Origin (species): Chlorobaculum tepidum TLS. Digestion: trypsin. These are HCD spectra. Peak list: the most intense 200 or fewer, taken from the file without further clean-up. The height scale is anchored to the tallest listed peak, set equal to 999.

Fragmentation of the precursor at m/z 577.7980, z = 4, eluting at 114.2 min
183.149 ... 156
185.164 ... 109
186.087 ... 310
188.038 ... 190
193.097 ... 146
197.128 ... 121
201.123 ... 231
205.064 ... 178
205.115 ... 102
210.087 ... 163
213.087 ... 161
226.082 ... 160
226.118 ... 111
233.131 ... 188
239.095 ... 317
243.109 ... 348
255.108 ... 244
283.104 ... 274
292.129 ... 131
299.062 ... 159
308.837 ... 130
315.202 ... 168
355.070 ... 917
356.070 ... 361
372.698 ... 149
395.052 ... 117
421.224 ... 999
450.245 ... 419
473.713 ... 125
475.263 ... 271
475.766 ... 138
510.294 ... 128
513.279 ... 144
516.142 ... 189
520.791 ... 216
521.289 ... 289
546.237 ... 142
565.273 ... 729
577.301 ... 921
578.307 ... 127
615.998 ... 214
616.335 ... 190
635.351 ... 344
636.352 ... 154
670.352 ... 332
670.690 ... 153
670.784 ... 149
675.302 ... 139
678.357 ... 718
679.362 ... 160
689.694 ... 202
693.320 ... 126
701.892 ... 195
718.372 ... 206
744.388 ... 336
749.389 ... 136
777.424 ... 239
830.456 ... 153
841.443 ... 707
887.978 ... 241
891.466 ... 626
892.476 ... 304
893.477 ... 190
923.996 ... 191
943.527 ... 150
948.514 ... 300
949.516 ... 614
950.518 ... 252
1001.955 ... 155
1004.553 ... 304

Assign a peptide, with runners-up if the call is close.
  GNAGYADEKGVNKLNVLDFQR (0.99)

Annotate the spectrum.
226.082 [b_3-NH3], 243.109 [b_3], 283.104 [b_4-NH3], 292.129 [int(AGY)], 450.245 [y_3], 565.273 [y_4], 615.998 [y_16^3+], 616.335 [y_16^3+ iso1], 670.352 [y_17^3+], 670.690 [y_17^3+ iso1], 678.357 [y_5], 679.362 [y_5 iso1], 701.892 [y_12^2+], 777.424 [y_6], 830.456 [y_14^2+], 887.978 [y_15^2+], 891.466 [y_7], 892.476 [y_7 iso1], 893.477 [y_7 iso2], 1004.553 [y_8]